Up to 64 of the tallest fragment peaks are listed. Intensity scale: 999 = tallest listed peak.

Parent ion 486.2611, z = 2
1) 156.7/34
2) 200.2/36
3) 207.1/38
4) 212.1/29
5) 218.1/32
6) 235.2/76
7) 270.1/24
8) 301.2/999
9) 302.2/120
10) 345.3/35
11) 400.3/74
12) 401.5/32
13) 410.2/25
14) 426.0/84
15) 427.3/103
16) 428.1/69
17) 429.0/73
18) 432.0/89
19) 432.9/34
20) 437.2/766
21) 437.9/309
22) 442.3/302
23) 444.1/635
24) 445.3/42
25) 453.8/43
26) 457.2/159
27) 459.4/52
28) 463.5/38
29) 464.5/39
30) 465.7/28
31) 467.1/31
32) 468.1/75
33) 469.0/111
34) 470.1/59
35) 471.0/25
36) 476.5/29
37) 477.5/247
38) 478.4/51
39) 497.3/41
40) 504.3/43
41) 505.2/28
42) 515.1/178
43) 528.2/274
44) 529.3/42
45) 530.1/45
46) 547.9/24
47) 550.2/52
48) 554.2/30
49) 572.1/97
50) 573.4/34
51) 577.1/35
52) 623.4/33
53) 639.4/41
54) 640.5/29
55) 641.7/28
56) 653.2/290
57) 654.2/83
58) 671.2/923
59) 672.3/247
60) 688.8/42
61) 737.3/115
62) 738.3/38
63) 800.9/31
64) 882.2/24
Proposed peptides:
  AVSSVAGVPNA	0.99
PTMs: none
Molecular formula: C41H70N12O15
Monoisotopic mass: 970.5084 Da
Intensity explained: 53%
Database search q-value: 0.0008
Taxon: Mus musculus
Measured neutral mass: 970.508 Da
Residues whose order the peaks leave open: A1-V5, P9-A11
Annotated peaks: y3 at 301.2 | y4 at 400.3 | b5-H2O at 426.0 | b5 at 444.1 | b5+i at 445.3 | y5 at 457.2 | b6-H2O at 497.3 | b6 at 515.1 | y6 at 528.2 | y6+i at 529.3 | b7-H2O at 554.2 | b7 at 572.1 | b8-H2O at 653.2 | b8-H2O+i at 654.2 | b8 at 671.2 | b8+i at 672.3

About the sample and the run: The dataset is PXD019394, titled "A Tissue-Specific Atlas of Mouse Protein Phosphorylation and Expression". Sample origin: Mus musculus. The sample: run type: fraction series; material: testis; extract: phosphopeptides, SCX-IMAC enrichment; fraction: 4. Protein cleavage by trypsin. Spectra were acquired by CID fragmentation; the instrument was LTQ Orbitrap. The fragment scans are low resolution (about ±0.5 m/z).